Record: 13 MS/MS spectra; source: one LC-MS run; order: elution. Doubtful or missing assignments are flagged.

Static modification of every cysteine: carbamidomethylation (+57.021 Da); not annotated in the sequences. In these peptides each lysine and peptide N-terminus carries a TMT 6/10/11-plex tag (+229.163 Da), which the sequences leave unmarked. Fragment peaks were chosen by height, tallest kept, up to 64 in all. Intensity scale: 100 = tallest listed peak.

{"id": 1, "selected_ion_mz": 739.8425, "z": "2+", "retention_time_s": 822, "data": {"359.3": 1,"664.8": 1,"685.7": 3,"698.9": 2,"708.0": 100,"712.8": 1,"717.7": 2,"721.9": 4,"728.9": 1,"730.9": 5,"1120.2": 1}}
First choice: EYYTQNM(+15.99)ER 0.90
Calculated monoisotopic mass: 1477.6710 Da
Annotated peaks: 359.3 b1, 730.9 parent-18^2

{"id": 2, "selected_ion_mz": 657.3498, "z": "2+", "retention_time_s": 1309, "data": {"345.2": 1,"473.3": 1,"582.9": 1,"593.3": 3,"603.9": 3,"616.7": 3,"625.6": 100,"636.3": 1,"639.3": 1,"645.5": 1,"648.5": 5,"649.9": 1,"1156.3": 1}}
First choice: DM(+15.99)QFGNK 0.60
Annotated peaks: 345.2 b1, 648.5 parent-18^2

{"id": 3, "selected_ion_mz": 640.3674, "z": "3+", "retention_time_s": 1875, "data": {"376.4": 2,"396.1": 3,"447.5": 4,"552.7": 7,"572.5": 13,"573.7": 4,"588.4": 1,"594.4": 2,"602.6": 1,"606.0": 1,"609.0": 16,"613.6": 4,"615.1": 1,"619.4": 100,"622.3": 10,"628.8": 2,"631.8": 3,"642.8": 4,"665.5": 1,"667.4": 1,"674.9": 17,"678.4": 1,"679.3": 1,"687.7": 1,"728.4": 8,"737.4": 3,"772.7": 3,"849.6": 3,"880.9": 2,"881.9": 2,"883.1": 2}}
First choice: NLDPM(+15.99)PSEGKK 0.90
Calculated monoisotopic mass: 1918.0802 Da
Annotated peaks: 552.7 y6^2, 572.5 b3, 674.9 y8^2

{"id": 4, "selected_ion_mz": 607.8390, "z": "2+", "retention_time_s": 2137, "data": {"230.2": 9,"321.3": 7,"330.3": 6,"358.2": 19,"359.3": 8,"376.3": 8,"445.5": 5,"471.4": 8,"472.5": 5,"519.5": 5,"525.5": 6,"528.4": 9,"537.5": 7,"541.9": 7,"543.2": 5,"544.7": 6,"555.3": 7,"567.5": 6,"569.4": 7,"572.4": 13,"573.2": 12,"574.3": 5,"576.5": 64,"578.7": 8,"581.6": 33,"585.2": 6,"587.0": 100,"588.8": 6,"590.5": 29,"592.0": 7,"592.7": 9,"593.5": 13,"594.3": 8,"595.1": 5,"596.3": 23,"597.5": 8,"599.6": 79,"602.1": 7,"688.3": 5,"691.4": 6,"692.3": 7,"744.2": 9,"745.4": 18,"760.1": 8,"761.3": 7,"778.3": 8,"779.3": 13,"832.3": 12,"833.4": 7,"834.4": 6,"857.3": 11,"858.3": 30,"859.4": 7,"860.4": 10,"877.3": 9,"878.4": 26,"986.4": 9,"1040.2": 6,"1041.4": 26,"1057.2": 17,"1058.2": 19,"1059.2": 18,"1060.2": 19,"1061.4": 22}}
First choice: QLGYSVYR 0.99
Calculated monoisotopic mass: 1213.6658 Da
Annotated peaks: 330.3 a1, 358.2 b1, 471.4 b2, 528.4 b3, 599.6 parent-17^2, 691.4 b4, 744.2 y6, 778.3 b5, 857.3 y7, 860.4 b6-17, 877.3 b6

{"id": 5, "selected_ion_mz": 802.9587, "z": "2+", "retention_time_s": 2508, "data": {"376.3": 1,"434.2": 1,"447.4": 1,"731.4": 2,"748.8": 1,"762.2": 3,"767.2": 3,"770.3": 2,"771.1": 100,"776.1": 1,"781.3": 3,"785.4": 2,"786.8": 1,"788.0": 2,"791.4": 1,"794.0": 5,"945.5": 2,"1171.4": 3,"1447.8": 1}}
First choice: GM(+15.99)PETLGQVAK 0.90
Calculated monoisotopic mass: 1603.9009 Da
Annotated peaks: 376.3 y1, 434.2 b2, 447.4 y2, 731.4 y5, 794.0 parent-18^2

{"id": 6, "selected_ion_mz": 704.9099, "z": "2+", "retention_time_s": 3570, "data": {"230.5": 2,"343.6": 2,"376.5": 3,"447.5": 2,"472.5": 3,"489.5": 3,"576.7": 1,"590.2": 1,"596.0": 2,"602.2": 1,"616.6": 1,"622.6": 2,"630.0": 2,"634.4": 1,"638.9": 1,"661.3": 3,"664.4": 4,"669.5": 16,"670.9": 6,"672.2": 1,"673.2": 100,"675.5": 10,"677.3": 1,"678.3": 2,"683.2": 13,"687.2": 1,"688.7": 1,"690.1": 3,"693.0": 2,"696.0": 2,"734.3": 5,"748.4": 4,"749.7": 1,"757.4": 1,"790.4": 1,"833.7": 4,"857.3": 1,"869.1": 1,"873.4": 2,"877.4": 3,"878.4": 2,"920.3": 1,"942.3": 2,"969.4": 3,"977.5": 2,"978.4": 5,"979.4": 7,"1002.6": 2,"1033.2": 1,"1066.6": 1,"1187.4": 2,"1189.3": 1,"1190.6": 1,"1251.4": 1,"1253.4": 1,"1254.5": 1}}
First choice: LEM(+15.99)DSVLK 0.90
Calculated monoisotopic mass: 1407.8049 Da
Annotated peaks: 376.5 y1, 489.5 y2, 675.5 y4, 734.3 b4

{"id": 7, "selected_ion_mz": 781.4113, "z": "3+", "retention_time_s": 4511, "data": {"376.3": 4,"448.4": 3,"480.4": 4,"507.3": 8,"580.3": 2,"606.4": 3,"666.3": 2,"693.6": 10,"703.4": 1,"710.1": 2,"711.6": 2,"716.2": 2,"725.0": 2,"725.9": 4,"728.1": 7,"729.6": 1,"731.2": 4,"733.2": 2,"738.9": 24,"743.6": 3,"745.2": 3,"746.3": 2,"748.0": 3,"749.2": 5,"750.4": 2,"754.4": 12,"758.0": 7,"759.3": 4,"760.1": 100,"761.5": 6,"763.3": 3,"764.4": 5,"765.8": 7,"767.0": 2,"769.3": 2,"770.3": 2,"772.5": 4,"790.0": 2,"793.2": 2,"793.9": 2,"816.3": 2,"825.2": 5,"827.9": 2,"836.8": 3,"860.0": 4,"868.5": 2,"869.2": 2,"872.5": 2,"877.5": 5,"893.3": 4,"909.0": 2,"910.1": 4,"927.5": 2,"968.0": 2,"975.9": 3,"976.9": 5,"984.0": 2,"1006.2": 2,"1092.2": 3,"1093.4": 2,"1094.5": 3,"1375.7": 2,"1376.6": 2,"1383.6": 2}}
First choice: TIRPM(+15.99)DM(+15.99)ETIEASVMK 0.99
Calculated monoisotopic mass: 2341.2097 Da
Annotated peaks: 376.3 y1, 480.4 b6^2, 507.3 y2, 606.4 y3, 693.6 y4, 764.4 y5, 790.0 b11^2, 869.2 b13^2, 984.0 b15^2

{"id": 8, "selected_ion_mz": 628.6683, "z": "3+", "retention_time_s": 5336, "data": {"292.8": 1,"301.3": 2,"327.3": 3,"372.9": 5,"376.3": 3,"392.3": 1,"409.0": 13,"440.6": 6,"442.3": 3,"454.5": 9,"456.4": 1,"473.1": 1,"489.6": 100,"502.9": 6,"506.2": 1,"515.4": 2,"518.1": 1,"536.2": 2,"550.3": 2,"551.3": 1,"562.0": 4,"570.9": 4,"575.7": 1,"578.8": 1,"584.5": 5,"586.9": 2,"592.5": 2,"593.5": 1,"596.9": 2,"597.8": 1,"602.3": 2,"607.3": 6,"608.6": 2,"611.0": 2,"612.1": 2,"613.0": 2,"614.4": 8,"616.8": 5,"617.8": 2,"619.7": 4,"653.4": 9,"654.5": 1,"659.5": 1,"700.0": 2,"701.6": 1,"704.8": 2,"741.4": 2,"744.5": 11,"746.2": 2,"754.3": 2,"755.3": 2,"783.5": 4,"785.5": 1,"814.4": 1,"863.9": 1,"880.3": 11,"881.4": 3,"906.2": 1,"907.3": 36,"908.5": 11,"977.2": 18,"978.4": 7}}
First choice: LLQCYPPPEDPAVR 0.99
Calculated monoisotopic mass: 1882.9814 Da
Annotated peaks: 442.3 y4, 454.5 b5^2, 489.6 y9^2, 570.9 y10^2, 584.5 b3, 744.5 b4, 783.5 y7, 880.3 y8, 881.4 y8 13C, 907.3 b5, 908.5 b5 13C, 977.2 y9, 978.4 y9 13C

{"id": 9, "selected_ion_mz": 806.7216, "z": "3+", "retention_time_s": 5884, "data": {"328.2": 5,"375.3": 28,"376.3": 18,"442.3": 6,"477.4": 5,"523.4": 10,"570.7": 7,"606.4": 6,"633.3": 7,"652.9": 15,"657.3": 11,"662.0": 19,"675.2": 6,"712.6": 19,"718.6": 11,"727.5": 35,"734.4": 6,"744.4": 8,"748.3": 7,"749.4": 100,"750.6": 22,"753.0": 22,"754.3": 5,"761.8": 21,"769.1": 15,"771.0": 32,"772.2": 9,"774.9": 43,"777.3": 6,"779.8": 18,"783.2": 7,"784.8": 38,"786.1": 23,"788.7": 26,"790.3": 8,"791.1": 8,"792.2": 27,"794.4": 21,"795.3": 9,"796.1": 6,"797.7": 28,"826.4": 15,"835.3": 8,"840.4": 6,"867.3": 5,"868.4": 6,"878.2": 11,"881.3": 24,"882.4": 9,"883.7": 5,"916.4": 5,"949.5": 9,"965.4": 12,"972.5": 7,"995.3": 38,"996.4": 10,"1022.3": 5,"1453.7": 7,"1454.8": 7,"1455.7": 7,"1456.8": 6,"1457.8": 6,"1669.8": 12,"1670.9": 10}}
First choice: SQSTTFNPDDMSEPEFK 0.99
Calculated monoisotopic mass: 2417.1463 Da
Annotated peaks: 375.3 y4^2, 523.4 y2, 606.4 y8^2, 633.3 b4, 652.9 b10-18^2, 662.0 b10^2, 712.6 y10^2, 718.6 b11-18^2, 727.5 b11^2, 734.4 b5, 749.4 y4, 761.8 b12-18^2, 769.1 y11^2, 771.0 b12^2, 826.4 b13-18^2, 835.3 b13^2, 878.2 y5, 881.3 b6, 882.4 b6 13C, 883.7 b14^2, 965.4 y6, 995.3 b7, 996.4 b7 13C, 1453.7 b11, 1454.8 b11 13C, 1669.8 b13, 1670.9 b13 13C

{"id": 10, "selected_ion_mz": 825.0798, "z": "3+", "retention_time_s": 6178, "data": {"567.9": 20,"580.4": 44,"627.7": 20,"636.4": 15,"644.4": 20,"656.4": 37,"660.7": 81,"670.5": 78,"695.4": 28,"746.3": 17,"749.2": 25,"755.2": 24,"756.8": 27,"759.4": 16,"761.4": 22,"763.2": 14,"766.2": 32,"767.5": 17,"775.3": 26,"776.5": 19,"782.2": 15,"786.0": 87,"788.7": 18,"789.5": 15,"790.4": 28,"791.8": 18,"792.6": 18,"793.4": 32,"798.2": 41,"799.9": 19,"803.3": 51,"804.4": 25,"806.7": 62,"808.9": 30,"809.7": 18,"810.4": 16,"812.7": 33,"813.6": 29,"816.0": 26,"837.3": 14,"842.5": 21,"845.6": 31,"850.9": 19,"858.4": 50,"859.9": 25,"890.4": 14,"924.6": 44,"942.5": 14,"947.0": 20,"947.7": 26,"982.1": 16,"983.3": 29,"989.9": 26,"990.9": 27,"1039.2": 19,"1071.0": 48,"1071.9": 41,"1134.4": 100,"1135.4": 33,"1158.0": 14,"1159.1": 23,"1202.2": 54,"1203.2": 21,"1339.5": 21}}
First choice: SYCDNLGYHPLSAADFGK 0.99
Calculated monoisotopic mass: 2472.2149 Da
Annotated peaks: 567.9 y9^2, 580.4 y3, 636.4 y10^2, 670.5 b9^2, 695.4 y4, 746.3 y12^2, 755.2 b4, 766.2 y5, 775.3 b11^2, 803.3 y13^2, 837.3 y6, 859.9 y14^2, 924.6 y7, 947.7 b15^2, 1134.4 y9, 1135.4 y9 13C, 1339.5 b9

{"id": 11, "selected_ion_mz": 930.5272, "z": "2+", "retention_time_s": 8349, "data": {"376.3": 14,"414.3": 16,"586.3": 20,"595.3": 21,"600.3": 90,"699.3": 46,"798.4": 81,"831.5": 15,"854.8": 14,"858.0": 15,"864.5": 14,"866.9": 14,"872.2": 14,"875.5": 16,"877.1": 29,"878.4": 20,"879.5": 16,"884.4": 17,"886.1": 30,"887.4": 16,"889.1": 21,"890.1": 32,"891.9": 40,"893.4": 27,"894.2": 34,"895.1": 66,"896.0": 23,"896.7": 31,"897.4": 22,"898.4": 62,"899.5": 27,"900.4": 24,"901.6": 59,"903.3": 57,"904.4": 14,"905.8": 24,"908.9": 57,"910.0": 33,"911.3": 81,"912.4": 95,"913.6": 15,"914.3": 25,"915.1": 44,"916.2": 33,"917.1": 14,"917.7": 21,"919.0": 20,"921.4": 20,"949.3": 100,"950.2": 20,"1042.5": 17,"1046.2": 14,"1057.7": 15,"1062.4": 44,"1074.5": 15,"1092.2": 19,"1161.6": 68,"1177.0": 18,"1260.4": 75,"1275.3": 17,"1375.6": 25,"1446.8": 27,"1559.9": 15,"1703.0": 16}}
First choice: ALADVVIPQEYGISR 0.99
Calculated monoisotopic mass: 1859.0356 Da
Annotated peaks: 414.3 b2, 595.3 y5, 600.3 b4, 699.3 b5, 798.4 b6, 893.4 b7-18, 911.3 b7, 921.4 parent-18^2, 949.3 y8, 950.2 y8 13C, 1062.4 y9, 1161.6 y10, 1260.4 y11, 1375.6 y12, 1446.8 y13, 1559.9 y14

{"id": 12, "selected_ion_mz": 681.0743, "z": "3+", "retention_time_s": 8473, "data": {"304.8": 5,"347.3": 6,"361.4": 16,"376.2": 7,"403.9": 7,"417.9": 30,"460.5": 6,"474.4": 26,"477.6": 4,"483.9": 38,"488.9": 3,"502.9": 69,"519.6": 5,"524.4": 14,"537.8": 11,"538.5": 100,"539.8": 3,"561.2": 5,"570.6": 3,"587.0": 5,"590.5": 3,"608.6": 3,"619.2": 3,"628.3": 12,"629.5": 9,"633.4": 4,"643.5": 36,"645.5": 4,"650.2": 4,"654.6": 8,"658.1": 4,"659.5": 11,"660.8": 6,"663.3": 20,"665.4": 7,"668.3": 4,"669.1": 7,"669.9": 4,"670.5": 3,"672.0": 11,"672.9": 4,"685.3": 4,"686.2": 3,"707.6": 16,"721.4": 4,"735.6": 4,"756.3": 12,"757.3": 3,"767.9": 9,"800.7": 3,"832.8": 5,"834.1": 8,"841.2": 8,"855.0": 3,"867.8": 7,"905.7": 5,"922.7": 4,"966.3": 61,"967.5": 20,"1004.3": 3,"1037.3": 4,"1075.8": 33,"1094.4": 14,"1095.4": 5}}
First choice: LAHGLLLGAPLAGPGVEAR 0.99
Calculated monoisotopic mass: 2040.2047 Da
Annotated peaks: 361.4 b5^2, 417.9 b6^2, 474.4 b7^2 or y4, 483.9 y10^2, 502.9 b8^2, 538.5 b9^2, 587.0 b10^2, 628.3 y6, 643.5 b11^2, 660.8 y14^2, 668.3 y7-17, 685.3 y7, 707.6 b13^2, 721.4 b5, 756.3 y8, 757.3 y8 13C, 834.1 b16^2, 966.3 y10, 967.5 y10 13C, 1037.3 y11, 1075.8 b9, 1094.4 y12, 1095.4 y12 13C

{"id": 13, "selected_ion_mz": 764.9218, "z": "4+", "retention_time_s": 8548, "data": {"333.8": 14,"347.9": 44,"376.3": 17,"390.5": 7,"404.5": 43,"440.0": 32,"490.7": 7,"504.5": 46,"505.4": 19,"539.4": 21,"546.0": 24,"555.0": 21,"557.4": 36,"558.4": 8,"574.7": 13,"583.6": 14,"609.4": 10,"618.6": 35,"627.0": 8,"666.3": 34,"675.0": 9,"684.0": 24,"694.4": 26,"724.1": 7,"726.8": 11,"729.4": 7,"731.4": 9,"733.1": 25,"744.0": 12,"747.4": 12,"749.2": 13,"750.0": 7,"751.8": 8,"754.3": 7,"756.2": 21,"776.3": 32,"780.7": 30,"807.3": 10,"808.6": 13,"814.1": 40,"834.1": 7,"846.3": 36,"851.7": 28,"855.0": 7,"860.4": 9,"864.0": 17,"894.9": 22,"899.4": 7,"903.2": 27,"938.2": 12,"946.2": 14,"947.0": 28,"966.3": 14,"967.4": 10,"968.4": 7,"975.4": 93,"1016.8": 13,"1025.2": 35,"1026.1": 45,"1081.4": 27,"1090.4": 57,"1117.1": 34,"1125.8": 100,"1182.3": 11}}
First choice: QAQHLAETGSNMNDLKELLEK 0.99
Calculated monoisotopic mass: 3055.6581 Da
Annotated peaks: 347.9 b4^2, 376.3 y1, 404.5 b5^2, 440.0 b6^2, 504.5 b7^2, 539.4 b3-18, 555.0 b8^2, 557.4 b3, 558.4 b3 13C, 583.6 b9^2, 609.4 y6^2, 618.6 y3, 627.0 b10^2, 675.0 b11-18^2, 684.0 b11^2, 694.4 b4, 731.4 y4, 776.3 b17^3, 780.7 y9^2, 814.1 b18^3, 834.1 y18^3, 846.3 y10^2, 851.7 b19^3, 855.0 b14-18^2, 860.4 y5 or b6-18, 864.0 b14^2, 903.2 y11^2, 975.4 y13^2, 1016.8 y14-18^2, 1090.4 y15^2, 1125.8 y16^2, 1182.3 y17^2

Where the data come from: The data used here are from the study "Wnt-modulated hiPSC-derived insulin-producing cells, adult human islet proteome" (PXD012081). Species: Homo sapiens. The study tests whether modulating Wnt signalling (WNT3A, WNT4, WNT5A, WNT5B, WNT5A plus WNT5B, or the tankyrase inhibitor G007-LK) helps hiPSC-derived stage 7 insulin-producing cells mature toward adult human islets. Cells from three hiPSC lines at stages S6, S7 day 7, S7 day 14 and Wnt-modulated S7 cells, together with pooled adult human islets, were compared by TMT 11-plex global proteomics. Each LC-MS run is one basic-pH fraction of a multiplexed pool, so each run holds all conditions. Sample details: run type: fraction series; material: hiPSC-derived pancreatic endocrine cells and adult pancreatic islets (mixed in TMT pool); extract: basic pH reversed-phase peptide fraction. Protein digestion was performed with trypsin. Which instrument and fragmentation? Orbitrap Fusion and CID. Fragment m/z values are accurate only to about 0.5.